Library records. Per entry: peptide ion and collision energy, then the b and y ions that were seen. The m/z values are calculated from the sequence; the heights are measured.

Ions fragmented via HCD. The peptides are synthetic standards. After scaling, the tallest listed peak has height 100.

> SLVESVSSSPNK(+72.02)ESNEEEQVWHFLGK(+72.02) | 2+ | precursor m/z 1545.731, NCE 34
1. 110.071	18 = imm H
2. 201.123	100 = b2
3. 276.155	34 = y2
4. 300.192	72 = b3
5. 429.234	39 = b4
6. 516.266	27 = b5
7. 536.308	14 = y4
8. 673.367	80 = y5
9. 859.446	65 = y6
10. 958.515	21 = y7
11. 1215.616	18 = y9
12. 1344.658	15 = y10
13. 1674.776	21 = y13

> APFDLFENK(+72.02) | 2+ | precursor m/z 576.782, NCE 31
1. 169.097	75 = b2
2. 431.193	18 = b4
3. 462.219	30 = y3
4. 541.264	100 = y8 2+
5. 544.277	6 = b5
6. 609.288	46 = y4
7. 691.345	8 = b6
8. 722.372	30 = y5
9. 820.388	3 = b7
10. 837.399	63 = y6
11. 934.430	1 = b8
12. 984.467	74 = y7
13. 1081.520	10 = y8

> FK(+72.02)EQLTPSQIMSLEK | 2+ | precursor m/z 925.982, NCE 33
1. 147.113	11 = y1
2. 276.155	6 = y2
3. 348.192	65 = b2
4. 389.239	2 = y3
5. 476.271	18 = y4
6. 477.234	32 = b3
7. 605.293	13 = b4
8. 607.312	47 = y5
9. 718.377	4 = b5
10. 720.396	13 = y6
11. 819.425	4 = b6
12. 848.455	5 = y7
13. 935.487	9 = y8
14. 1032.539	100 = y9
15. 1133.587	51 = y10
16. 1246.671	23 = y11
17. 1374.730	11 = y12
18. 1375.693	10 = b11
19. 1503.772	20 = y13

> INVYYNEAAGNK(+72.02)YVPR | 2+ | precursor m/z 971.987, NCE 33
1. 175.119	15 = y1
2. 228.134	100 = b2
3. 272.172	64 = y2
4. 327.203	56 = b3
5. 371.240	14 = y3
6. 490.266	6 = b4
7. 534.303	10 = y4
8. 734.420	9 = y5
9. 848.462	7 = y6
10. 896.415	2 = b7
11. 905.484	45 = y7
12. 976.521	43 = y8
13. 1047.558	55 = y9
14. 1176.601	24 = y10
15. 1290.644	57 = y11
16. 1453.707	53 = y12
17. 1616.770	22 = y13
18. 1715.839	4 = y14

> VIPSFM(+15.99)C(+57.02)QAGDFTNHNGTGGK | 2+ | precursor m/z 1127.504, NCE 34
1. 147.113	40 = y1
2. 213.160	24 = b2
3. 261.156	31 = y3
4. 419.225	75 = y5
5. 533.268	75 = y6
6. 670.327	50 = y7
7. 885.417	45 = y9
8. 1032.486	67 = y10
9. 1204.534	100 = y12
10. 1275.571	71 = y13

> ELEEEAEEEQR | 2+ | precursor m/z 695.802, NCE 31
1. 175.119	69 = y1
2. 243.134	49 = b2
3. 303.178	35 = y2
4. 372.177	20 = b3
5. 381.175	3 = y6 2+
6. 432.220	27 = y3
7. 501.219	6 = b4
8. 561.263	56 = y4
9. 574.739	1 = y9 2+
10. 690.305	61 = y5
11. 701.299	2 = b6
12. 761.342	100 = y6
13. 890.385	70 = y7
14. 959.384	1 = b8
15. 1019.428	64 = y8
16. 1088.427	1 = b9
17. 1148.470	59 = y9

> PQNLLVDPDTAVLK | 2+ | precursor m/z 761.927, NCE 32
1. 147.113	28 = y1
2. 226.119	100 = b2
3. 260.197	16 = y2
4. 340.162	83 = b3
5. 359.265	7 = y3
6. 429.732	1 = y8 2+
7. 430.302	10 = y4
8. 453.246	59 = b4
9. 479.266	4 = y9 2+
10. 531.350	21 = y5
11. 535.808	1 = y10 2+
12. 566.330	21 = b5
13. 646.377	3 = y6
14. 665.398	5 = b6
15. 743.430	100 = y7
16. 780.425	14 = b7
17. 858.457	30 = y8
18. 957.525	44 = y9
19. 992.505	6 = b9
20. 1070.609	60 = y10
21. 1093.552	1 = b10
22. 1183.693	11 = y11
23. 1297.736	39 = y12
24. 1376.742	1 = b13

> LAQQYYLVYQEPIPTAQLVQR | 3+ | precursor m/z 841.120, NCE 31
1. 175.119	16 = y1
2. 185.128	5 = b2
3. 303.178	2 = y2
4. 313.187	4 = b3
5. 402.246	4 = y3
6. 441.246	6 = b4
7. 456.767	41 = y8 2+
8. 513.309	2 = y9 2+
9. 515.330	5 = y4
10. 604.309	11 = b5
11. 626.356	1 = y11 2+
12. 643.389	9 = y5
13. 714.426	10 = y6
14. 767.372	8 = b6
15. 815.473	14 = y7
16. 821.452	3 = y14 2+
17. 880.456	9 = b7
18. 912.526	100 = y8
19. 979.525	13 = b8
20. 1105.086	3 = y18 2+
21. 1122.663	59 = y10
22. 1142.588	1 = b9
23. 1251.706	5 = y11
24. 1399.689	1 = b11

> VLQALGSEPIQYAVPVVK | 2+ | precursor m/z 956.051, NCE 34
1. 147.113	16 = y1
2. 213.160	18 = b2
3. 246.181	21 = y2
4. 341.218	42 = b3
5. 412.255	33 = b4
6. 442.302	100 = y4
7. 525.340	6 = b5
8. 541.371	8 = y5
9. 612.408	13 = y6
10. 903.530	5 = y8
11. 1113.667	19 = y10
12. 1386.763	11 = y13

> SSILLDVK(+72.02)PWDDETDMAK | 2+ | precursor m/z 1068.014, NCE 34
1. 147.113	6 = y1
2. 175.071	5 = b2
3. 218.150	7 = y2
4. 288.155	52 = b3
5. 349.190	8 = y3
6. 401.239	26 = b4
7. 464.217	7 = y4
8. 514.324	7 = b5
9. 565.265	17 = y5
10. 629.350	7 = b6
11. 694.308	14 = y6
12. 704.308	2 = y11 2+
13. 728.419	2 = b7
14. 809.335	18 = y7
15. 924.362	14 = y8
16. 1025.588	2 = b9
17. 1110.441	8 = y9
18. 1207.494	100 = y10
19. 1407.610	20 = y11
20. 1506.678	6 = y12
21. 1621.705	8 = y13
22. 1734.789	3 = y14

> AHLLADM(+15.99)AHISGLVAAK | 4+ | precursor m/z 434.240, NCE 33
1. 145.097	2 = y3 2+
2. 147.113	46 = y1
3. 194.631	4 = y4 2+
4. 209.103	100 = b2
5. 218.150	40 = y2
6. 289.187	67 = y3
7. 322.187	75 = b3
8. 388.255	29 = y4
9. 435.271	29 = b4
10. 448.272	2 = y9 2+
11. 488.737	18 = b9 2+
12. 506.309	6 = b5
13. 545.279	5 = b10 2+
14. 558.361	2 = y6
15. 588.795	5 = b11 2+
16. 617.306	11 = b12 2+
17. 621.336	3 = b6
18. 645.393	4 = y7
19. 758.477	3 = y8
20. 839.408	7 = b8
21. 976.467	2 = b9

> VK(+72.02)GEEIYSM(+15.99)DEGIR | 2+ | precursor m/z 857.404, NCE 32
1. 175.119	55 = y1
2. 288.203	1 = y2
3. 300.192	100 = b2
4. 345.224	14 = y3
5. 357.213	44 = b3
6. 412.184	2 = y7 2+
7. 446.227	1 = b7 2+
8. 474.267	25 = y4
9. 486.256	19 = b4
10. 589.294	7 = y5
11. 615.298	9 = b5
12. 736.329	12 = y6
13. 770.348	2 = b13 2+
14. 807.869	16 = y13 2+
15. 823.361	32 = y7
16. 986.425	57 = y8
17. 1099.509	34 = y9
18. 1228.551	38 = y10
19. 1357.594	7 = y11
20. 1414.615	73 = y12

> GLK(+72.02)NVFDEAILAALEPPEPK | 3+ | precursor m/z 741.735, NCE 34
1. 147.113	2 = y1
2. 171.113	1 = b2
3. 244.166	18 = y2
4. 284.160	1 = y5 2+
5. 371.229	7 = b3
6. 470.261	6 = y4
7. 485.272	2 = b4
8. 488.243	6 = b8 2+
9. 523.761	6 = b9 2+
10. 567.314	100 = y5
11. 580.303	6 = b10 2+
12. 584.340	9 = b5
13. 636.845	2 = b11 2+
14. 672.364	3 = b12 2+
15. 696.356	10 = y6
16. 731.409	4 = b6
17. 809.440	12 = y7
18. 846.436	3 = b7
19. 880.477	22 = y8
20. 951.515	22 = y9
21. 975.478	6 = b8
22. 1046.515	23 = b9
23. 1064.599	11 = y10
24. 1159.599	12 = b10
25. 1177.683	2 = y11

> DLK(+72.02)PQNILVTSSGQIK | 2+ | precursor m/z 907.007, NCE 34
1. 147.113	20 = y1
2. 229.118	19 = b2
3. 388.255	6 = y3
4. 429.234	47 = b3
5. 445.277	15 = y4
6. 532.309	6 = y5
7. 619.341	17 = y6
8. 692.893	9 = y13 2+
9. 720.389	45 = y7
10. 819.457	33 = y8
11. 932.541	44 = y9
12. 1045.625	9 = y10
13. 1159.668	20 = y11
14. 1287.727	12 = y12
15. 1384.779	100 = y13